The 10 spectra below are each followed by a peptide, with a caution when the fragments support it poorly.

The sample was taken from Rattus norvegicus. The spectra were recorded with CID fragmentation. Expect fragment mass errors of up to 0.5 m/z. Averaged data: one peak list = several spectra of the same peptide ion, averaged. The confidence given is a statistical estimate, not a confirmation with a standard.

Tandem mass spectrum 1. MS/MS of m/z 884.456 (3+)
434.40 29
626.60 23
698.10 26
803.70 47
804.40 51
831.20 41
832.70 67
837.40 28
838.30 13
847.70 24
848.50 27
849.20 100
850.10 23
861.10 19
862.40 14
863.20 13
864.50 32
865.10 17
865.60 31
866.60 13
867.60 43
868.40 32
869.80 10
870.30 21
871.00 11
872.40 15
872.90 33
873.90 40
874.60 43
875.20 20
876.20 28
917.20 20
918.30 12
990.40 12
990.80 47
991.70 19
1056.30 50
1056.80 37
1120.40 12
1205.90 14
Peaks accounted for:
434.40 → y6++
626.60 → y10++
803.70 → y14++
917.20 → y16++
990.80 → y17++
1056.30 → y18++
1120.40 → y19++
1205.90 → y21++
804.40 → y21+++
837.40 → y22+++
861.10 → y23+++
867.60 → y15++ or y6
Ranking:
1) AAVGNKMFVKGAPEGVIDRC[Carbamidomethyl]NYVR (fairly confident, 90%)
Taxon: Rattus norvegicus
Order taken from the database: G4-N5, V9-K10, G11-E14, G15-D18, R19-R24

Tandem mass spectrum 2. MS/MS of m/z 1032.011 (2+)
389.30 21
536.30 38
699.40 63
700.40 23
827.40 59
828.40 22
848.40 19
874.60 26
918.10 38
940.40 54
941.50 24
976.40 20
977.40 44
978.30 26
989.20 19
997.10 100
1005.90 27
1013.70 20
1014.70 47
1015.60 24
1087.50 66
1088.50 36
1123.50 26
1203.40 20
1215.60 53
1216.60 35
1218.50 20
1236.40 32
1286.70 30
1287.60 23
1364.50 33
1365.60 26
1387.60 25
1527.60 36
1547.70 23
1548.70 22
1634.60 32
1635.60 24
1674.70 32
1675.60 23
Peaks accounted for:
389.30 → y3
536.30 → y4
699.40 → y5
827.40 → y6
940.40 → y7
1087.50 → y8
1215.60 → y9
1286.70 → y10
1387.60 → y11
1547.70 → y12
1634.60 → y13
874.60 → y14++
918.10 → y15++
848.40 → b8
976.40 → b9
1123.50 → b10
1236.40 → b11
1364.50 → b12
1527.60 → b13
1674.70 → b14
1218.50 → b11-H2O
700.40 → y5 isotope
828.40 → y6 isotope
941.50 → y7 isotope
1088.50 → y8 isotope
1216.60 → y9 isotope
1287.60 → y10 isotope
1365.60 → b12 isotope
1548.70 → y12 isotope
1635.60 → y13 isotope
1675.60 → b14 isotope
Ranking:
1) DLSLSC[Carbamidomethyl]TAQFLQYFLEK (confident, 99%)
Taxon: Rattus norvegicus
Order taken from the database: D1-L2, L15-K17

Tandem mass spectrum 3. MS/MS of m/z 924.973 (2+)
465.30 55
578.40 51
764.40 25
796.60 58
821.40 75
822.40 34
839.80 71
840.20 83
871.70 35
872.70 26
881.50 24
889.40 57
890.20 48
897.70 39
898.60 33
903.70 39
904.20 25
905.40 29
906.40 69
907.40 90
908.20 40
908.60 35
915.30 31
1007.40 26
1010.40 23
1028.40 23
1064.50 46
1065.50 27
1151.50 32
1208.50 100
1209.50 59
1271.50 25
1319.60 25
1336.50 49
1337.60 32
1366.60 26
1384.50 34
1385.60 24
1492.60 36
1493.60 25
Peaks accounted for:
465.30 → y4
578.40 → y5
764.40 → y6
821.40 → y7
1007.40 → y8
1064.50 → y9
1151.50 → y10
1208.50 → y11
1336.50 → y12
1492.60 → y14
796.60 → y15++
840.20 → y16++
889.40 → y17++
1028.40 → b11
1271.50 → b13
1384.50 → b14
1319.60 → y12-NH3
1010.40 → b11-H2O
1366.60 → b14-H2O
822.40 → y7 isotope
1065.50 → y9 isotope
1209.50 → y11 isotope
1337.60 → y12 isotope
1385.60 → b14 isotope
1493.60 → y14 isotope
Ranking:
1) AVSVGVQGSGWGWLGFNK (confident, 99%)
Taxon: Rattus norvegicus
Order taken from the database: G5-V6, G15-K18

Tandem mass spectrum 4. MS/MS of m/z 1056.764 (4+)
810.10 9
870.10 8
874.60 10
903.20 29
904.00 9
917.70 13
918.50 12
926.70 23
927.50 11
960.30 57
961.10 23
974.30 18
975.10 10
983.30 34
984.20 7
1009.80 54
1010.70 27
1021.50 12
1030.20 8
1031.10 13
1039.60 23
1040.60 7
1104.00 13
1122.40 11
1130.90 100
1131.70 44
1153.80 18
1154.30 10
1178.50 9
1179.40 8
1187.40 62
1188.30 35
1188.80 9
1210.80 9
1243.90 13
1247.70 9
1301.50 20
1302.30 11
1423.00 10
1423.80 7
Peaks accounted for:
810.10 → y13++
874.60 → y14++
903.20 → y15++
960.30 → y16++
1009.80 → y17++
1130.90 → y19++
1187.40 → y20++
1243.90 → y21++
1301.50 → y22++
1423.00 → y24++
870.10 → b17++
926.70 → b18++
983.30 → b19++
1039.60 → b20++
1104.00 → b21++
1153.80 → b22++
1210.80 → b23++
Ranking:
1) EVQQGGPADKAGLENEDIIIEVNGENVQDEPYDRVVER (fairly confident, 90%)
Taxon: Rattus norvegicus
Order taken from the database: E1-E14, N15-E16, N26-R38

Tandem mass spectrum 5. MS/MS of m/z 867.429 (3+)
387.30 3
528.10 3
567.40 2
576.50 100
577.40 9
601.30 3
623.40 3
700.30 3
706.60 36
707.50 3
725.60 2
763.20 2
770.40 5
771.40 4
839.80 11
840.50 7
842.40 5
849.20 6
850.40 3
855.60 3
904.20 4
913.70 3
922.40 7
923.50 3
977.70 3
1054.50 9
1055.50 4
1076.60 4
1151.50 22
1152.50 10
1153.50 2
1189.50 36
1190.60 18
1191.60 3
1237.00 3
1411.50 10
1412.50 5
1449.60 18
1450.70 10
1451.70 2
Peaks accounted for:
1151.50 → y10
576.50 → y10++
1411.50 → y12
706.60 → y12++
763.20 → y13++
1189.50 → b10
1449.60 → b12
725.60 → b12++
977.70 → b16++
840.50 → y8-NH3
1152.50 → y10 isotope
1190.60 → b10 isotope
1412.50 → y12 isotope
1450.70 → b12 isotope
Ranking:
1) FSKKNQDNINPYMYLPFGNGPR (tentative, 60%)

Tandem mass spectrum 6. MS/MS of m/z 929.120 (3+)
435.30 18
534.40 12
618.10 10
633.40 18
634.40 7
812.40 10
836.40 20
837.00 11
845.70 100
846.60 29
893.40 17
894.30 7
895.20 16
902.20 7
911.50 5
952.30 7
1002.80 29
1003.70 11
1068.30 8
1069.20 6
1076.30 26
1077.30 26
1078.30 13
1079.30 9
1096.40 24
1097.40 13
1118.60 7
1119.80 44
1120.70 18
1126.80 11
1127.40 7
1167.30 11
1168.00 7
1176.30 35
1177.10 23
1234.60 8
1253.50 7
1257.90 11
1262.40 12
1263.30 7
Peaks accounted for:
435.30 → y3
534.40 → y4
633.40 → y5
1234.60 → y10
618.10 → y10++
845.70 → y14++
895.20 → y15++
952.30 → y16++
1002.80 → y17++
1076.30 → y18++
1119.80 → y19++
1262.40 → y22++
1096.40 → b10
1126.80 → b20++
1257.90 → b22++
1167.30 → b21-H2O++ or y20-H2O++
1176.30 → y20++ or b21++
634.40 → y5 isotope
1097.40 → b10 isotope
Ranking:
1) DFGDLSFTNVPKDDPYNNLVVYPR (confident, 99%)
Taxon: Rattus norvegicus
Order taken from the database: D1-F2, G3-L5, P11-D14, P15-L19, P23-R24

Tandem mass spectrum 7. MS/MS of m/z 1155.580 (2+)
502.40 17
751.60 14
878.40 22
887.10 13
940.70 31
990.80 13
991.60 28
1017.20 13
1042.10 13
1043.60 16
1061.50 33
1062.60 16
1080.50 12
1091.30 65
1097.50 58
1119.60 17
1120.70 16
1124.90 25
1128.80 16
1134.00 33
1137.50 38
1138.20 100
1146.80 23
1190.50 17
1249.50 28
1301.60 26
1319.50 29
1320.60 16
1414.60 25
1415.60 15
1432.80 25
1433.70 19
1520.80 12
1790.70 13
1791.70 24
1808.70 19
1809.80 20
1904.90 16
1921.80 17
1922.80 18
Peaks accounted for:
502.40 → y4
878.40 → y8
991.60 → y9
1249.50 → y11
1520.80 → y13
940.70 → y16++
990.80 → y17++
1091.30 → y19++
1061.50 → b9
1190.50 → b10
1319.50 → b11
1432.80 → b12
1808.70 → b16
1921.80 → b17
1043.60 → b9-H2O
1301.60 → b11-H2O
1414.60 → b12-H2O
1790.70 → b16-H2O
1791.70 → b16-NH3
1904.90 → b17-NH3
1146.80 → prec-H2O++
1062.60 → b9 isotope
1320.60 → b11 isotope
1433.70 → b12 isotope
1809.80 → b16 isotope
1922.80 → b17 isotope
Ranking:
1) EVTTPYVRDEELSCSVLELK (confident, 99%)
Order taken from the database: V2-T3, P5-V7, R8-D9, S13-V16, E18-K20

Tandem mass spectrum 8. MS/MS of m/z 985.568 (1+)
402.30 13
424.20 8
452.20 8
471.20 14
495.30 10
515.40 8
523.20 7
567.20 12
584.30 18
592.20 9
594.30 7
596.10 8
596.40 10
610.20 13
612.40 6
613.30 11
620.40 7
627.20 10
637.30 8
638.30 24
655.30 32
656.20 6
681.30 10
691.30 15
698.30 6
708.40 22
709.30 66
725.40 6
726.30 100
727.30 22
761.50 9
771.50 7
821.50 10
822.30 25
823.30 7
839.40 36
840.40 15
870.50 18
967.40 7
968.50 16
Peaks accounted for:
402.30 → y4
515.40 → y5
771.50 → y8
870.50 → y9
471.20 → b5
584.30 → b6
655.30 → b7
726.30 → b8
839.40 → b9
637.30 → b7-H2O
708.40 → b8-H2O
709.30 → b8-NH3
821.50 → b9-H2O
968.50 → prec-NH3
656.20 → b7 isotope
727.30 → b8 isotope
840.40 → b9 isotope
Ranking:
1) DVNAAIAAIK (confident, 99%)
Taxon: Rattus norvegicus
Order taken from the database: N3-A5

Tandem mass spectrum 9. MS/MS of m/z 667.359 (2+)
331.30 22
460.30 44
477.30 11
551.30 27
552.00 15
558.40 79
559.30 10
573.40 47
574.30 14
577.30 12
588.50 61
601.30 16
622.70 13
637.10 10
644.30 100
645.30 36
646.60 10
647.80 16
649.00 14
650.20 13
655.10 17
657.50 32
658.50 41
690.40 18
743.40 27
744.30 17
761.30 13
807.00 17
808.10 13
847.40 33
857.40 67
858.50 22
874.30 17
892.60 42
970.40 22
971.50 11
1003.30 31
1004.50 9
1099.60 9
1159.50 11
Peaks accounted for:
331.30 → y3
460.30 → y4
573.40 → y5
644.30 → y6
743.40 → y7
857.40 → y8
970.40 → y9
1099.60 → y10
477.30 → b4
690.40 → b6
761.30 → b7
874.30 → b8
1003.30 → b9
1159.50 → b11
658.50 → prec-H2O++
645.30 → y6 isotope
858.50 → y8 isotope
971.50 → y9 isotope
Ranking:
1) FSEINVALEGVR (confident, 99%)
Order taken from the database: F1-S2, G10-V11

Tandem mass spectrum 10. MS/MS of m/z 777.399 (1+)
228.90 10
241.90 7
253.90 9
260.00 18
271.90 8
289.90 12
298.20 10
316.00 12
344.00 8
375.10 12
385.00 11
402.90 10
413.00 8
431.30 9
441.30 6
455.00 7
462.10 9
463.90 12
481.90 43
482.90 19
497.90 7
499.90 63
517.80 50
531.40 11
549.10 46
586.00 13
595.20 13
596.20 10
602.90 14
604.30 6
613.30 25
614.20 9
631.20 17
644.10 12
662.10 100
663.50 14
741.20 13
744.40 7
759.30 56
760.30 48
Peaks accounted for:
260.00 → y2
462.10 → y4
549.10 → y5
662.10 → y6
228.90 → b2
316.00 → b3
402.90 → b4
517.80 → b5
631.20 → b6
644.10 → y6-H2O
385.00 → b4-H2O
499.90 → b5-H2O
375.10 → y3 or a4
759.30 → prec-H2O
Ranking:
1) DLSSDIK (confident, 99%)
Taxon: Rattus norvegicus
Order taken from the database: none